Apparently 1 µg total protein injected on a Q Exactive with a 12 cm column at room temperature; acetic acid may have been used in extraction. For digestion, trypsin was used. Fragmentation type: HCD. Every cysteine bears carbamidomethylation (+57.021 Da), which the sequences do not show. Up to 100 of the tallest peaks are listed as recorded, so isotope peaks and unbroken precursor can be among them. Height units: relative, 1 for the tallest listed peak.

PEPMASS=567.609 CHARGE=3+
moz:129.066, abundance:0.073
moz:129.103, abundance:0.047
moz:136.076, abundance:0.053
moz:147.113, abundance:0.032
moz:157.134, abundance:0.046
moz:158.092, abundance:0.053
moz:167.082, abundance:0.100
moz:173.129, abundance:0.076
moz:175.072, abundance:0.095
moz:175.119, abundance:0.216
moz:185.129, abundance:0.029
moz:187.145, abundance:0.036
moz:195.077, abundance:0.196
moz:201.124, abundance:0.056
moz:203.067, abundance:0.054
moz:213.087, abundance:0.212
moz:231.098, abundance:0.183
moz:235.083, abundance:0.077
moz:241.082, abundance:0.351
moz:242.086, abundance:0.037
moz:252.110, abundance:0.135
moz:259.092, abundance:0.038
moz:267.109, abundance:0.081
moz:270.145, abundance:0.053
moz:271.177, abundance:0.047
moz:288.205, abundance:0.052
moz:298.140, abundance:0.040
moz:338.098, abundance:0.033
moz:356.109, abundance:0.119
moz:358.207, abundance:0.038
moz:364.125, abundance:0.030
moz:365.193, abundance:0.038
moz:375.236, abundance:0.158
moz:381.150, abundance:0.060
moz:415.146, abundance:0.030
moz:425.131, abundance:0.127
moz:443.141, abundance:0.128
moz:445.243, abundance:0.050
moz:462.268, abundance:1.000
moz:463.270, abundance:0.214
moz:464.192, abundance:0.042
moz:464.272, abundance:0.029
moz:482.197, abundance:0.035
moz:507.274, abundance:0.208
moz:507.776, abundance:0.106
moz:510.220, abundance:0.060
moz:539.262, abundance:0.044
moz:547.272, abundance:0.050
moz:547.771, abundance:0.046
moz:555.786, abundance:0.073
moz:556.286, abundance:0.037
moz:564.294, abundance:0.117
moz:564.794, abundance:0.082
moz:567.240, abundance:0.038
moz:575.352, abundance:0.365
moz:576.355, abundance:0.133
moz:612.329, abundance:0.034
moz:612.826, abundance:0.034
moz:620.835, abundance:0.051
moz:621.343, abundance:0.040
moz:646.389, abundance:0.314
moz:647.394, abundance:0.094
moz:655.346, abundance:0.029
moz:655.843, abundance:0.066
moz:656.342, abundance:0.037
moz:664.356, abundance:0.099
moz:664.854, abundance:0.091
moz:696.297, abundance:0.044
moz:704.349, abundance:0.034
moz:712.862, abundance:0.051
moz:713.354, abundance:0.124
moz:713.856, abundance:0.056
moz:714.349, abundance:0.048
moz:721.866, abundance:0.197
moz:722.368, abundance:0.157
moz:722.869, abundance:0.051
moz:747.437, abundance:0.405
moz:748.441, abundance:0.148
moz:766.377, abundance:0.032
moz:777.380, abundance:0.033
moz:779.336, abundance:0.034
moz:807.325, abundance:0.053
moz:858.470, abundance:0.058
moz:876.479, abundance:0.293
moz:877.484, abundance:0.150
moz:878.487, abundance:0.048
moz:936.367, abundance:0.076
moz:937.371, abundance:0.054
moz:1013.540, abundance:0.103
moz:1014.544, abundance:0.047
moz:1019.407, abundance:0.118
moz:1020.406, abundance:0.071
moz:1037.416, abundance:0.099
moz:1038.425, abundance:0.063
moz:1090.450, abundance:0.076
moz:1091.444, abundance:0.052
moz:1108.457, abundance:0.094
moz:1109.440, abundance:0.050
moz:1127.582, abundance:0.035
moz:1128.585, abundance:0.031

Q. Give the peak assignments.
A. 175.119 y1, 288.205 y2, 375.236 y3, 462.268 y4, 575.352 y5, 646.389 y6, 747.437 y7, 876.479 y8, 1013.540 y9, 507.274 y9(2+), 1127.582 y10, 564.294 y10(2+), 620.835 y11(2+), 664.356 y12(2+), 721.866 y13(2+), 259.092 b2, 158.092 y1-NH3, 271.177 y2-NH3, 358.207 y3-NH3, 445.243 y4-NH3, 858.470 y8-H2O, 555.786 y10-NH3(2+), 612.329 y11-NH3(2+), 655.346 y12-H2O(2+), 655.843 y12-NH3(2+), 712.862 y13-H2O(2+), 713.354 y13-NH3(2+), 777.380 y14-H2O(2+), 241.082 b2-H2O, 356.109 b3-H2O, 443.141 b4-H2O, 807.325 b7-H2O, 936.367 b8-H2O, 1037.416 b9-H2O, 1108.457 b10-H2O, 1109.440 b10-NH3, 231.098 a2, 157.134 int(AI-CO), 173.129 int(SL-CO), 175.072 int(SS), 185.129 int(AI), 201.124 int(SL), 203.067 int(DS), 252.110 int(NH), 267.109 int(HE), 365.193 int(LNH), 381.150 int(NHE), 482.197 int(NHET), 242.086 b2-H2O M+1, 463.270 y4 M+1, 464.272 y4 M+2, 507.776 y9(2+) M+1, 556.286 y10-NH3(2+) M+1, 564.794 y10(2+) M+1, 576.355 y5 M+1, 612.826 y11-NH3(2+) M+1, 647.394 y6 M+1, 656.342 y12-NH3(2+) M+1, 664.854 y12(2+) M+1, 713.856 y13-NH3(2+) M+1, 722.368 y13(2+) M+1, 722.869 y13(2+) M+2, 748.441 y7 M+1, 877.484 y8 M+1, 878.487 y8 M+2, 937.371 b8-H2O M+1, 1014.544 y9 M+1, 1038.425 b9-H2O M+1, 1128.585 y10 M+1

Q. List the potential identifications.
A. EEDSLNHETAISSLR
Est. probability: 0.99

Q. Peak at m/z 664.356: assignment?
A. The peak at m/z 664.356 is y12(2+): the last 12 residues (SLNHETAISSLR), charge 2+.